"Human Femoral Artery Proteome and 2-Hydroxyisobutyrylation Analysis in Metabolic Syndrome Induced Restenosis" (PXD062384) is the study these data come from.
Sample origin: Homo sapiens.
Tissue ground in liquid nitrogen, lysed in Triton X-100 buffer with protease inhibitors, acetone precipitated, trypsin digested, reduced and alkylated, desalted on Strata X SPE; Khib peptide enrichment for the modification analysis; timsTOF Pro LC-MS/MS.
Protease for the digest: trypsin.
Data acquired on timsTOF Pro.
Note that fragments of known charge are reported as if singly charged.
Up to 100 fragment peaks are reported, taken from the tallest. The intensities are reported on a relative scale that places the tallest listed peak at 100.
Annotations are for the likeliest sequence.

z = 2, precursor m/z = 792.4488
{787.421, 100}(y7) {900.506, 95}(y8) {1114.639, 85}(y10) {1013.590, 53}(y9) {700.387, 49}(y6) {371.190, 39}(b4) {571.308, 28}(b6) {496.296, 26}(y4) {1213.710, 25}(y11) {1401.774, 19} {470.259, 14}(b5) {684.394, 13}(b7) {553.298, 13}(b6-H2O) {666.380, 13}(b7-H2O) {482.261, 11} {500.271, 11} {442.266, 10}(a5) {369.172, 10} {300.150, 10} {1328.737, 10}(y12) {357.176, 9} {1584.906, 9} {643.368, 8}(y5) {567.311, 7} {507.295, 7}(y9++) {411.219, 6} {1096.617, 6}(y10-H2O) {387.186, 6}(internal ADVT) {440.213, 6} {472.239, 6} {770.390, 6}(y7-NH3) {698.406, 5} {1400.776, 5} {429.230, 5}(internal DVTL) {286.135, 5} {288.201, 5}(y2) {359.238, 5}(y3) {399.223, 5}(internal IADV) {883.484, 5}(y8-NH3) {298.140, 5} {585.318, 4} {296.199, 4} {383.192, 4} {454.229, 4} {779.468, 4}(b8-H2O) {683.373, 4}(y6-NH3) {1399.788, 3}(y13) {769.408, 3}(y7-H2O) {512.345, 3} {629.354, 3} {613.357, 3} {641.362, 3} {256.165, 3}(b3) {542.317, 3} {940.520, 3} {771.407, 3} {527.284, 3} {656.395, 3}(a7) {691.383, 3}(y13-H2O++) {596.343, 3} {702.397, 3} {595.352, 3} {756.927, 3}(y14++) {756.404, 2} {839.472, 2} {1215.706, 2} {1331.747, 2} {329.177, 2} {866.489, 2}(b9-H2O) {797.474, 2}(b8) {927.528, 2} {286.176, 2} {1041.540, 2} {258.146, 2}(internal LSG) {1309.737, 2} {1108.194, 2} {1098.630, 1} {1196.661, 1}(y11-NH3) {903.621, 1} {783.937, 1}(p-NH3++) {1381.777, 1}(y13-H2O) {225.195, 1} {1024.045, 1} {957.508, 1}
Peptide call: AIADVTLLSGFHALR
Reliability: 0.99
PTMs: none; Elemental formula: C72H118N20O20; Bond coverage: 13 of 14; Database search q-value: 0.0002; Precursor neutral mass: 1582.883 Da; Peptide ends: one end was not made by the enzyme; Order taken from the database: L14-R15